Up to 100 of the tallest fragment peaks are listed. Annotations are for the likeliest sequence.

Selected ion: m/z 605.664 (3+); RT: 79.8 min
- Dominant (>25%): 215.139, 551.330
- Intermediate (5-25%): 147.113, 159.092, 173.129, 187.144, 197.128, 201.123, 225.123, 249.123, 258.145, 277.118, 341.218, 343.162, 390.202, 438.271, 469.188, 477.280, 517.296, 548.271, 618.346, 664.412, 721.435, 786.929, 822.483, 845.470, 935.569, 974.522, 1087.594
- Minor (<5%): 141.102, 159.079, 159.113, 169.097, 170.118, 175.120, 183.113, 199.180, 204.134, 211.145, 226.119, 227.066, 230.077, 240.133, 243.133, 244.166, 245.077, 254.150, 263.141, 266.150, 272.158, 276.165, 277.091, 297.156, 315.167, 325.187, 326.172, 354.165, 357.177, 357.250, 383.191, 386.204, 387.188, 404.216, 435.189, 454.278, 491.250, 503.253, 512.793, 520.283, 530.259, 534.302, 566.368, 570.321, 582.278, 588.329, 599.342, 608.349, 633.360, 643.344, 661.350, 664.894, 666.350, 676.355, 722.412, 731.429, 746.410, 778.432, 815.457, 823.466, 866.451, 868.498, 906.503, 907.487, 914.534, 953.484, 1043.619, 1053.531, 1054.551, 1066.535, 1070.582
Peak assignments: 147.113 = y1 | 404.216 = y3 | 517.296 = y4 | 618.346 = y5 | 731.429 = y6 | 845.470 = y7 | 974.522 = y8 | 1087.594 = y9 | 608.349 = y10 2+ | 664.894 = y11 2+ | 722.412 = y12 2+ | 786.929 = y13 2+ | 243.133 = b2 | 258.145 = y2-H2O | 386.204 = y3-H2O | 387.188 = y3-NH3 | 1070.582 = y9-NH3 | 599.342 = y10-H2O 2+ | 225.123 = b2-H2O | 354.165 = b3-H2O | 469.188 = b4-H2O | 582.278 = b5-H2O | 823.466 = b7-H2O | 953.484 = b8-NH3 | 1066.535 = b9-H2O | 215.139 = a2 | 357.177 = LEN internal
Best candidate: EIEDLKLENLTLQEK
Reliability: confident
Mods: none; Formula: C79H135N19O29; Share of listed intensity explained: 24%; Bonds covered: 12 of 14; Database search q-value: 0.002; Protein: Hyaluronan-mediated motility receptor (Hmmr, P97779); Position in protein: 254-268; Species: Rattus norvegicus; Observed mass: 1813.970 Da; Order not fixed by the main ion series: E1-I2, Q13-E14

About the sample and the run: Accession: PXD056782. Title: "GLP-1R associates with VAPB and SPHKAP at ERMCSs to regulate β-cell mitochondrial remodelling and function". Biological source: Rattus norvegicus. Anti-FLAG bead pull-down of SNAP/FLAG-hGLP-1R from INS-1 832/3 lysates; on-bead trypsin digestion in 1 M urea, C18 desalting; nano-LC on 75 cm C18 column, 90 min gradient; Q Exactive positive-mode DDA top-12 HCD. Recorded for this sample: material: beta cell line (insulinoma cells); extract: anti-FLAG co-immunoprecipitate, on-bead tryptic digest. Digestion was done with trypsin. Fragmentation by HCD; spectra measured on Q Exactive.